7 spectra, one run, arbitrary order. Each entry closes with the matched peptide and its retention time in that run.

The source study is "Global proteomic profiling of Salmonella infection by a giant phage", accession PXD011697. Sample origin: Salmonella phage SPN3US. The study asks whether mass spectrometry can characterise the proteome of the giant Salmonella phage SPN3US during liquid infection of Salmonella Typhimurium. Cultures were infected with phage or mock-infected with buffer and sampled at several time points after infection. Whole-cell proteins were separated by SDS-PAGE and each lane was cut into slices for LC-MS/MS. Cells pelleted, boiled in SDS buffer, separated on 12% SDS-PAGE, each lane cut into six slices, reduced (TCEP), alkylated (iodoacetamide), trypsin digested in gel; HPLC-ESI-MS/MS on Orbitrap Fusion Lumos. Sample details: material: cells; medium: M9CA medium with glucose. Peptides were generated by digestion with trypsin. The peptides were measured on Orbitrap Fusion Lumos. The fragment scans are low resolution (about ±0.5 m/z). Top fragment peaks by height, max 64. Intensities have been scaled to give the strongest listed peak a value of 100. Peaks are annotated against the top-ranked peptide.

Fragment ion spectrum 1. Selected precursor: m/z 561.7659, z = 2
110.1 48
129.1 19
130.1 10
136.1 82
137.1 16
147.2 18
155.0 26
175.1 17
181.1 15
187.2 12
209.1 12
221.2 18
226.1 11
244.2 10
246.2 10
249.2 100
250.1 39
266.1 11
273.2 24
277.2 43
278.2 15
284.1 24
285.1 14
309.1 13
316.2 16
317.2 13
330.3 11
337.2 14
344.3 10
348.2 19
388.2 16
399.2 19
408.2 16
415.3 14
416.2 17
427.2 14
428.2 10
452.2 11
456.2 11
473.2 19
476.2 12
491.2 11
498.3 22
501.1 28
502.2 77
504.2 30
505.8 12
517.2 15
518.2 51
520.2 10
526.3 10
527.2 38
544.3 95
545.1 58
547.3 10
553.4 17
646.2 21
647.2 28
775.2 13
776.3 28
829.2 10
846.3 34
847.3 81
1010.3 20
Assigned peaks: 147.2 y1 +K, 284.1 y2 +H, 502.2 y4 +SM, 646.2 y6 +SG, 775.2 y7 +E, 388.2 y7(2+), 846.3 y8 +A, 277.2 b2 +LY, 348.2 b3 +A, 129.1 y1-18, 266.1 y2-18, 829.2 y8-17, 249.2 a2, 110.1 Imm-H, 136.1 Imm-Y
Leading candidate: LYAESGSMHK (prob. 99%)
tR = 31.8 min

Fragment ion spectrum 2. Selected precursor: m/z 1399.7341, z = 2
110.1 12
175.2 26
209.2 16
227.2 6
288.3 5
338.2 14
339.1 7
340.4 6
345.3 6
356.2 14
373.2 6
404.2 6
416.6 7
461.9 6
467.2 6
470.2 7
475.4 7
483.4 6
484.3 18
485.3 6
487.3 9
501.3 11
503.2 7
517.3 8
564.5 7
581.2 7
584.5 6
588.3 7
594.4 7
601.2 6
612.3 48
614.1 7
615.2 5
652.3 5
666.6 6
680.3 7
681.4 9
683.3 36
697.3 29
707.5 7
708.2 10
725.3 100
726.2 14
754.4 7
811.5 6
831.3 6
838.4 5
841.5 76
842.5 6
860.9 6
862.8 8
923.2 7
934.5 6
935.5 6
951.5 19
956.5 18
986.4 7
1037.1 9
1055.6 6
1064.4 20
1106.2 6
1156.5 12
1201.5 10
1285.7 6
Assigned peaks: 175.2 y1 +R, 288.3 y2 +L, 487.3 y4 +QA, 683.3 y6 +PV, 754.4 y7 +A, 841.5 y8 +S, 956.5 y9 +D, 1055.6 y10 +V, 1156.5 y11 +T, 1285.7 y12 +E, 209.2 b2 +HA, 356.2 b3 +F, 484.3 b4 +Q, 612.3 b5 +Q, 725.3 b6 +L, 951.5 b8 +PE, 1064.4 b9 +L, 1201.5 b10 +H, 470.2 y4-17, 338.2 b3-18, 467.2 b4-17, 594.4 b5-18, 707.5 b6-18, 708.2 b6-17, 934.5 b8-17, 697.3 a6, 485.3 b4 13C, 726.2 b6 13C, 842.5 y8 13C
Leading candidate: HAFQQLPELHAQLETVDSAPVQALR (prob. 99%)
tR = 81.7 min

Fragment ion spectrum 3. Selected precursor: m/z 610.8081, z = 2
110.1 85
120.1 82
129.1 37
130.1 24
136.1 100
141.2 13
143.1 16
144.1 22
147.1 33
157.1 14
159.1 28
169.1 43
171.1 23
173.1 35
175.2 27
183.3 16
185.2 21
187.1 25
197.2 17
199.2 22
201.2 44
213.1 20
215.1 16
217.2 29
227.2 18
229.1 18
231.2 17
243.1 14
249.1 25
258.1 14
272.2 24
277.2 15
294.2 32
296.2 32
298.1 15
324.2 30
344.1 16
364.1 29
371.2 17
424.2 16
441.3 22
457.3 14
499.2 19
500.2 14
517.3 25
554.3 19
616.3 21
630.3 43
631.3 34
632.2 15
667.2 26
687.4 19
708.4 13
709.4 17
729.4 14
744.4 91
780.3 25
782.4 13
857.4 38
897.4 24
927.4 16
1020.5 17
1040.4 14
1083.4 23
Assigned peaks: 147.1 y1 +K, 294.2 y2 +F, 441.3 y3 +F, 554.3 y4 +L, 782.4 y6 +ID, 897.4 y7 +D, 1083.4 y8 +W, 324.2 b2 +HW, 667.2 b5 +DID, 780.3 b6 +L, 927.4 b7 +F, 129.1 y1-18, 277.2 y2-17, 424.2 y3-17, 296.2 a2, 120.1 Imm-F, 159.1 Imm-W
Leading candidate: HWDIDLFFK (prob. 99%)
tR = 86.2 min

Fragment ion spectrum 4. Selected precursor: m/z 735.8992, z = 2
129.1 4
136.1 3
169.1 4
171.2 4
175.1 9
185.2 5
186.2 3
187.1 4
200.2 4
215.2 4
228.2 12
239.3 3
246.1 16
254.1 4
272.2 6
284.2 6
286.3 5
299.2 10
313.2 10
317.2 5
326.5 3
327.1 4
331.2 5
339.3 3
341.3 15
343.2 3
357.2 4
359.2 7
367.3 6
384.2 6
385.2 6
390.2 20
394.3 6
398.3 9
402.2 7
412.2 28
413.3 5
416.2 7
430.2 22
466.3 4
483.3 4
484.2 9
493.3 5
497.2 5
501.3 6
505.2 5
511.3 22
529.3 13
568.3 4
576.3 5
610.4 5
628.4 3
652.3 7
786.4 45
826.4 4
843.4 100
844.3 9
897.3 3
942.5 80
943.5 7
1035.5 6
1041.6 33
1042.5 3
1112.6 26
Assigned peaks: 175.1 y1 +R, 390.2 y3 +SQ, 505.2 y4 +D, 576.3 y5 +A, 786.4 y7 +PL, 843.4 y8 +G, 942.5 y9 +V, 1041.6 y10 +V, 1112.6 y11 +A, 246.1 b3 +SGT, 359.2 b4 +I, 430.2 b5 +A, 529.3 b6 +V, 628.4 b7 +V, 826.4 y8-17, 228.2 b3-18, 341.3 b4-18, 412.2 b5-18, 511.3 b6-18, 610.4 b7-18, 331.2 a4, 402.2 a5, 501.3 a6, 413.3 b5-18 13C, 844.3 y8 13C, 943.5 y9 13C, 1042.5 y10 13C
Leading candidate: SGTIAVVGPLADSQR (prob. 99%)
tR = 60.7 min

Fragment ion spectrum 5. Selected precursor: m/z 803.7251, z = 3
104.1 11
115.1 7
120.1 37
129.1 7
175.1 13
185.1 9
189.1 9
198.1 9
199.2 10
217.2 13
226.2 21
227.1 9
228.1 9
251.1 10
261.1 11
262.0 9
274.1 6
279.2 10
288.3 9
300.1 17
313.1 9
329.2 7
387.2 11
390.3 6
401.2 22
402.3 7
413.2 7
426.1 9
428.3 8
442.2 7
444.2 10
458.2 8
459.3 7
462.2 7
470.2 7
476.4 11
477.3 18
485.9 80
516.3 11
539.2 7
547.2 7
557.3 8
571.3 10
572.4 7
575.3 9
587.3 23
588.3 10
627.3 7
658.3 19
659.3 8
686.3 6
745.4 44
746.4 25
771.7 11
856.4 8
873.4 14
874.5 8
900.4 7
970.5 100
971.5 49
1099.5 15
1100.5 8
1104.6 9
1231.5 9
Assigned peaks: 175.1 y1 +R, 401.2 y3 +LI, 516.3 y4 +D, 587.3 y5 +A, 658.3 y6 +A, 745.4 y7 +S, 873.4 y8 +Q, 970.5 y9 +P, 485.9 y9(2+), 1099.5 y10 +E, 217.2 b2 +DT, 462.2 b5 +TSG, 575.3 b6 +I, 856.4 y8-17, 300.1 b3-18, 387.2 b4-18, 444.2 b5-18, 686.3 b7-18, 900.4 b9-18, 189.1 a2, 547.2 a6, 288.3 y2 or b6(2+), 104.1 Imm-M, 120.1 Imm-F, 402.3 y3 13C, 588.3 y5 13C, 659.3 y6 13C, 874.5 y8 13C, 971.5 y9 13C, 1100.5 y10 13C
Leading candidate: DTTSGIETLNFMEPQSAADLIR (prob. 99%)
tR = 93.1 min

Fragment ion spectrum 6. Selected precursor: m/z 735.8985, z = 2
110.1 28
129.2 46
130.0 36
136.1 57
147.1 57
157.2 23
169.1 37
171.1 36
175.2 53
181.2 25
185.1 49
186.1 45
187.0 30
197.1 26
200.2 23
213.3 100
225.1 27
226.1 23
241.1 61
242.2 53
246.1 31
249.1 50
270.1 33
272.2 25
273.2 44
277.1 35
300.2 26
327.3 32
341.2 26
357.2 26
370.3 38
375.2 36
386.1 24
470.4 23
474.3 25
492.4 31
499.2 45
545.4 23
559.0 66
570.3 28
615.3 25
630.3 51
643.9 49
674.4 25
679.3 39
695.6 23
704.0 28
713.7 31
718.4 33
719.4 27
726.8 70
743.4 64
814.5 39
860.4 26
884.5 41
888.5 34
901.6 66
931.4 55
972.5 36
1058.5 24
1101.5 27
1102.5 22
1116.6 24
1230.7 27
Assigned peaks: 175.2 y1 +R, 246.1 y2 +A, 630.3 y6, 972.5 y9 +TIK, 1101.5 y10 +E, 273.2 b3 +GNT, 370.3 b4 +P, 499.2 b5 +E, 492.4 b10(2+), 157.2 y1-18, 341.2 y3-18, 470.4 y4-18, 726.8 precursor-18(2+), 1102.5 y10 13C
Leading candidate: GNTPETIKAAEIAR (prob. 99%)
tR = 53.0 min

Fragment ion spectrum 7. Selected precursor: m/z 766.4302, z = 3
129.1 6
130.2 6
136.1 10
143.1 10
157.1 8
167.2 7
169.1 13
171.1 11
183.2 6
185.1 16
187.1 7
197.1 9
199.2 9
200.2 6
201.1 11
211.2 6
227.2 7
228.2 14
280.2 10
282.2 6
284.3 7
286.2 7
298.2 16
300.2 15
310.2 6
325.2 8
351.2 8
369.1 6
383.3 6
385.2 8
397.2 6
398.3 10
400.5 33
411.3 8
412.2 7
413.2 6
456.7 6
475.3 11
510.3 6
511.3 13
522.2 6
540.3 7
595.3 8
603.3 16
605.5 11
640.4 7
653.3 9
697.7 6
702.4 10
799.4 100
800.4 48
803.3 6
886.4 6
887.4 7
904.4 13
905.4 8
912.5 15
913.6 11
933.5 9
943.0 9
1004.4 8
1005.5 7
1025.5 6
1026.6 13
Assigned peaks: 475.3 y4, 603.3 y5 +Q, 702.4 y6 +V, 799.4 y7 +P, 400.5 y7(2+), 912.5 y8 +L, 1025.5 y9 +L, 605.5 y11(2+) +PS, 171.1 b2 +AV, 284.3 b3 +L, 398.3 b4 +N, 511.3 b5 +L, 640.4 b6 +E, 803.3 b7 +Y, 904.4 b8 +T, 129.1 y1-18, 130.2 y1-17, 886.4 b8-18, 887.4 b8-17, 143.1 a2, 136.1 Imm-Y, 800.4 y7 13C, 905.4 b8 13C, 913.6 y8 13C
Leading candidate: AVLNLEYTPSPSLLPVQSQLK (prob. 99%)
tR = 88.8 min